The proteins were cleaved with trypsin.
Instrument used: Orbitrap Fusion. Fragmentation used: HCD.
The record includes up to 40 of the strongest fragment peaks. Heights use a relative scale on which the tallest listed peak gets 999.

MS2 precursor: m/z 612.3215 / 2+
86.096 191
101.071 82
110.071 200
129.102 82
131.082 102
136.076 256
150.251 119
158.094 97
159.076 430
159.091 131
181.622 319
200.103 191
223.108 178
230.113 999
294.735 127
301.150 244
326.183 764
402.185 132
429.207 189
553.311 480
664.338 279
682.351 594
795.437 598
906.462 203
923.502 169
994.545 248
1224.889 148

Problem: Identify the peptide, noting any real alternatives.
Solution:
#1 TGAAQIEGGIHGL	very strong, 99%

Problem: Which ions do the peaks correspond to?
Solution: Imm-L/I at 86.096, Imm-Q at 101.071, Imm-H at 110.071, a2+ at 131.082, b2+ at 159.076, int AQ at 200.103, b3+ at 230.113, b4+ at 301.150, y3+ at 326.183, b5+ at 429.207, y6+ at 553.311, y7-H2O+ at 664.338, y7+ at 682.351, y8+ at 795.437, y9-NH3+ at 906.462, y9+ at 923.502, y10+ at 994.545

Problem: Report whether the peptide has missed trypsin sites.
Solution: None.

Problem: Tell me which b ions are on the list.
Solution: b2, b3, b4 and b5.